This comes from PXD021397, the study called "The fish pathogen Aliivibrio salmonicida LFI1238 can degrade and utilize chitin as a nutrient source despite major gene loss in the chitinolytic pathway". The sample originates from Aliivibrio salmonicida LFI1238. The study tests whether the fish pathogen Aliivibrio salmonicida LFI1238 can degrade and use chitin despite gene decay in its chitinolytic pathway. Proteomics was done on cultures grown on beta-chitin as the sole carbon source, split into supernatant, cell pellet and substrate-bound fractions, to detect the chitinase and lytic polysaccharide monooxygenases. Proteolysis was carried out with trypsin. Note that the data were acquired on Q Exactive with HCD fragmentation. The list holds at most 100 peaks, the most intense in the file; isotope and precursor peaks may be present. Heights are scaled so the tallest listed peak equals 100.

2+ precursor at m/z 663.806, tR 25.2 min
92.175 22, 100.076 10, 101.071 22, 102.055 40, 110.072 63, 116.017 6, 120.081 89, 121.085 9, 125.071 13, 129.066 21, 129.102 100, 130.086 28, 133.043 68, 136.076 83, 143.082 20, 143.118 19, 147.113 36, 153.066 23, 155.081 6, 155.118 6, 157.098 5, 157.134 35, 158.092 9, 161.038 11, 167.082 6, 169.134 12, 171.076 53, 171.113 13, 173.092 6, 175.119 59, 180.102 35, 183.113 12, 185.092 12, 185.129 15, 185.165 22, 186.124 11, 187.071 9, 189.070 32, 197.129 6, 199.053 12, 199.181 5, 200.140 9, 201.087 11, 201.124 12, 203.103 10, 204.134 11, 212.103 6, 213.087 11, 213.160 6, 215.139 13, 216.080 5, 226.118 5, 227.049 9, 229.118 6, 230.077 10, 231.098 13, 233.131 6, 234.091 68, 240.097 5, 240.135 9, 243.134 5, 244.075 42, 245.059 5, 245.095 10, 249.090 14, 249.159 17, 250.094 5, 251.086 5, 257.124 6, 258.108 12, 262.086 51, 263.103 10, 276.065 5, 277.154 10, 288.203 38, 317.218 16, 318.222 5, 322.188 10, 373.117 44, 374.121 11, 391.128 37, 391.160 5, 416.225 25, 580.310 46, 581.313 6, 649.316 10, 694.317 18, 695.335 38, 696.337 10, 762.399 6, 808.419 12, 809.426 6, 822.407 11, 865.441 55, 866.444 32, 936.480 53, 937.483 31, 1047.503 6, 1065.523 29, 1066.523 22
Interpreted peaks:
- 175.12: y1
- 288.20: y2
- 580.31: y4
- 695.34: y5
- 808.42: y6
- 865.44: y7
- 936.48: y8
- 1065.52: y9
- 262.09: b2
- 391.13: b3
- 158.09: y1-NH3
- 1047.50: y9-H2O
- 244.08: b2-H2O
- 373.12: b3-H2O
- 133.04: a1
- 234.09: a2
- 240.10: internal EAG-H2O
- 258.11: internal EAG
- 102.06: Imm-E
- 136.08: Imm-Y
- 374.12: b3-H2O M+1
- 581.31: y4 M+1
- 696.34: y5 M+1
- 809.43: y6 M+1
- 866.44: y7 M+1
- 937.48: y8 M+1
- 1066.52: y9 M+1
First choice: C[Carbamidomethyl]TEAGIDYELR
Chance of being right: 0.99
Molecular formula: C55H87N15O21S | Calculated monoisotopic mass: 1325.5922 Da | Matched intensity: 44% | Bond coverage: 8 of 10 | Source protein: Exodeoxyribonuclease III (xthA, B6EH65) | Residues: 242-252 | Taxon: Aliivibrio salmonicida